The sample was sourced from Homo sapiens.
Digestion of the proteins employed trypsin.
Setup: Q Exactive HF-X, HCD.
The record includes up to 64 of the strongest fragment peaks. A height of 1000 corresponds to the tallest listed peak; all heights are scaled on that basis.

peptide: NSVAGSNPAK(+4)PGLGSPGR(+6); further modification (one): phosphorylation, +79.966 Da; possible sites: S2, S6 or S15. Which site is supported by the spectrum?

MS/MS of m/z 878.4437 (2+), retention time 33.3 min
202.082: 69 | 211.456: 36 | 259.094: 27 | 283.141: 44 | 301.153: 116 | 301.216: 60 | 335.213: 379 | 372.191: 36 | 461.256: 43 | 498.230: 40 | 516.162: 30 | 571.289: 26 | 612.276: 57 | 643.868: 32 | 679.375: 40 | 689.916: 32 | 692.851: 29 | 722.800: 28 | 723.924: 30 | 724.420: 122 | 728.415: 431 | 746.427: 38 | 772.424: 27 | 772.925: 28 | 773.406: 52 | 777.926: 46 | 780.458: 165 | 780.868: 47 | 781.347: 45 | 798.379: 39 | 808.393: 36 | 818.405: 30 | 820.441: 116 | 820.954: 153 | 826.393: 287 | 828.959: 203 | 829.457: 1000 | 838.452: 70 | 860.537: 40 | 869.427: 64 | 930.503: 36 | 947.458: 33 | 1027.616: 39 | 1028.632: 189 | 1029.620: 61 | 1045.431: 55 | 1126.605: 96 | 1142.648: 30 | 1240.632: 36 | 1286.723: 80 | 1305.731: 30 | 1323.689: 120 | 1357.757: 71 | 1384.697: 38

site: S15 | peptide: NSVAGSNPAK(+4)PGLGS(ph)PGR(+6). A modification at S15 accounts for b9 at 798.379, y8 at 826.393 and y11 at 1126.605, whereas one at S6 does not. Ion(s) b3 at 301.153, y8 at 826.393 and y11 at 1126.605: match for S15, no match for S2.

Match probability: 99%
Annotated peaks: 829.457 (prec-H3PO4^2) | 728.415 (y8-H3PO4) | 335.213 (y3) | 826.393 (y8) | 1028.632 (y11-H3PO4) | 1323.689 (b15-H3PO4) | 301.153 (b3) | 1126.605 (y11) | 1286.723 (y14-H3PO4) | 1357.757 (y15-H3PO4) | 202.082 (b2) | 869.427 (prec-H2O^2) | 301.216 (internal PAK(+4)) | 612.276 (b7-H2O) | 781.347 (b9-NH3) | 283.141 (b3-H2O) | 461.256 (y5-H3PO4) | 679.375 (y15-H3PO4^2) | 498.230 (b6-H2O) | 860.537 (y9-H3PO4) | 798.379 (b9) | 1384.697 (y14) | 930.503 (b10) | 808.393 (y8-H2O) | 1240.632 (y12) | 372.191 (b4) | 643.868 (y14-H3PO4^2) | 1142.648 (y12-H3PO4) | 692.851 (y14^2) | 772.925 (y17-H3PO4^2 13C) | 772.424 (y17-H3PO4^2)